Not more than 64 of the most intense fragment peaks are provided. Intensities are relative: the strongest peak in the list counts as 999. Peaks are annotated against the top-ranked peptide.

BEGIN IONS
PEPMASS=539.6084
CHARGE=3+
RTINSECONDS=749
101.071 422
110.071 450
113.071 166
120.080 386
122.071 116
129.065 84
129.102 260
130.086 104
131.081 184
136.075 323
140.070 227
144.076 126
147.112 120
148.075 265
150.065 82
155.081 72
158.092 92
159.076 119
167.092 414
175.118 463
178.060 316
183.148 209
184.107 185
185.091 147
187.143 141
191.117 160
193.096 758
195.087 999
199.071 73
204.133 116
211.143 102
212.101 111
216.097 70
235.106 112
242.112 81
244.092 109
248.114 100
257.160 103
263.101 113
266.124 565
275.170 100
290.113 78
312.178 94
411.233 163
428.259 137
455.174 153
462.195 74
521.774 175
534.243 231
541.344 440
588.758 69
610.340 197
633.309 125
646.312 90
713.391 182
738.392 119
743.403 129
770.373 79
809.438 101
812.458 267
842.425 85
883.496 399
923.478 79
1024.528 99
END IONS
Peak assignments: {"imm(Q)": 101.071, "imm(H)": 110.071, "imm(Y)": 136.075, "y1-NH3": 158.092, "y1": 175.118, "a1": 193.096, "b2-H2O": 290.113, "y2": 312.178, "b4-H2O": 462.195, "y5": 610.340, "y6": 738.392, "y7": 809.438, "y8": 923.478, "y9": 1024.528}
Match: (+57.02)-YSATITNAQGQIHR (confidence 70%)
Observed mass: 1615.803 Da

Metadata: The sample was digested using trypsin. The spectra come from Q Exactive HF, and fragmentation was by HCD.